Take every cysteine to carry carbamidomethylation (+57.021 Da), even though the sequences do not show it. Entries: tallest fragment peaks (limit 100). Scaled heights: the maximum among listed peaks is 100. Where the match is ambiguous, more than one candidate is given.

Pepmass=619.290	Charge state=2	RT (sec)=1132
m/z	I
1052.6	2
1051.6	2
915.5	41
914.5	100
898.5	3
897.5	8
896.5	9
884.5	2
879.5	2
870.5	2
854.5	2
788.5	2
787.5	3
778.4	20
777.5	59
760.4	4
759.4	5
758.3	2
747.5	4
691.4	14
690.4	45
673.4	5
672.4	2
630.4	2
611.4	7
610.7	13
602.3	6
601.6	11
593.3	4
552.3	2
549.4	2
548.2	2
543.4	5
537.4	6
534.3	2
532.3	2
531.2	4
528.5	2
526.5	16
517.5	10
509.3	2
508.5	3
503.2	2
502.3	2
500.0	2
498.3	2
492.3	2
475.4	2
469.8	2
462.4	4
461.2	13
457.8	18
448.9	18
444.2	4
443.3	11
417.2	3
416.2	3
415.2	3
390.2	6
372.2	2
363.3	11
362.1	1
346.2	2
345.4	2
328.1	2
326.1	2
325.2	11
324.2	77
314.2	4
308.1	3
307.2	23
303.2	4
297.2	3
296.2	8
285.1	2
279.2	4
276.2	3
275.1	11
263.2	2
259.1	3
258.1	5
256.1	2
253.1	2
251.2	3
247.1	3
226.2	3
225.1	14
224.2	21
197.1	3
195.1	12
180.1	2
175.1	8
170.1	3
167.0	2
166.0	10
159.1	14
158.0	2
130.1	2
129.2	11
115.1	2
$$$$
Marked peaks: 175.1 (y1 +R) | 276.2 (y2 +T) | 363.3 (y3 +S) | 492.3 (y4 +E) | 593.3 (y5 +T) | 690.4 (y6 +P) | 777.5 (y7 +S) | 914.5 (y8 +H) | 457.8 (y8(2+)) | 1051.6 (y9 +H) | 526.5 (y9(2+)) | 324.2 (b2 +WH) | 461.2 (b3 +H) | 548.2 (b4 +S) | 258.1 (y2-H2O) | 673.4 (y6-NH3) | 759.4 (y7-H2O) | 896.5 (y8-H2O) | 448.9 (y8-H2O(2+)) | 517.5 (y9-H2O(2+)) | 307.2 (b2-NH3) | 443.3 (b3-H2O) | 296.2 (a2) | 444.2 (b3-H2O+i) | 462.4 (b3+i) | 691.4 (y6+i) | 778.4 (y7+i) | 915.5 (y8+i) | 1052.6 (y9+i)
First choice: WHHSPTESTR
Probability correct: 99%
Monoisotopic mass: 1236.5636 Da | Explained intensity: 64% | Bonds covered: 9 of 9 | Protein: GTP-binding protein, putative (Tb10.6k15.3230, Q38AM0) | Position in protein: 149-158 | Order not shown by the fragments: none

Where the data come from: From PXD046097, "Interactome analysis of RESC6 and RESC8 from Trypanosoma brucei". The sample was obtained from Trypanosoma brucei. Proteins were digested with trypsin. Acquired on Orbitrap Fusion Lumos with HCD. Expect fragment mass errors of up to 0.5 m/z.